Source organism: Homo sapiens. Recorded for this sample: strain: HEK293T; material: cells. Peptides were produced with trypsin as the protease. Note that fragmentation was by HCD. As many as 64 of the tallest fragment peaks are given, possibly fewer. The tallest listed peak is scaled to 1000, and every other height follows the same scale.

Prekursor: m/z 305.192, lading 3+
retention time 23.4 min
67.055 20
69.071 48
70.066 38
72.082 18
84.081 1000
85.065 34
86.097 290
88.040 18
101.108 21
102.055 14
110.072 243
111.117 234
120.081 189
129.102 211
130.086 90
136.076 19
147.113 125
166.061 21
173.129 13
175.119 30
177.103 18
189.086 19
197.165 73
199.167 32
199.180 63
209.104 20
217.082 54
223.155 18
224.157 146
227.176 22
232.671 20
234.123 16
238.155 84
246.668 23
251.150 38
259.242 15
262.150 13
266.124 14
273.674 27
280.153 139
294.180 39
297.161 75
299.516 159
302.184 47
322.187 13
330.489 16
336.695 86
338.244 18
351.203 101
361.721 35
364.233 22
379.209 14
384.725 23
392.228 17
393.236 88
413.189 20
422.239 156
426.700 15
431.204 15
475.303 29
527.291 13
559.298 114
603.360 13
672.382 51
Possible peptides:
- KILHAGFK (99%)
PTMs: none | Theoretical neutral mass: 912.5545 Da | Backbone bonds with an ion: 7 of 7 | Source protein: Bromodomain-containing protein 9 (BRD9, Q9H8M2) | Position in protein: 228-235 | Taxon: Homo sapiens | Measured neutral mass: 912.554 Da | Order not fixed by the main ion series: none
Annotation:
* 147.113 = y1
* 294.180 = y2
* 351.203 = y3
* 422.239 = y4
* 559.298 = y5
* 280.153 = y5^2
* 672.382 = y6
* 336.695 = y6^2
* 393.236 = y7^2
* 246.668 = b4^2
* 129.102 = y1-H2O
* 130.086 = y1-NH3
* 384.725 = y7-NH3^2
* 338.244 = b3-NH3
* 475.303 = b4-NH3
* 238.155 = b4-NH3^2
* 273.674 = b5-NH3^2
* 603.360 = b6-NH3
* 302.184 = b6-NH3^2
* 101.108 = a1
* 299.516 = prec-NH3^3
* 199.180 = internal IL-CO
* 209.104 = internal HA
* 223.155 = internal LH-CO
* 227.176 = internal IL
* 251.150 = internal LH
* 266.124 = internal HAG
* 322.187 = internal LHA
* 364.233 = internal ILH
* 379.209 = internal LHAG
* 413.189 = internal HAGF
* 84.081 = imm(K-NH3)
* 86.097 = imm(L/I)
* 110.072 = imm(H)
* 120.081 = imm(F)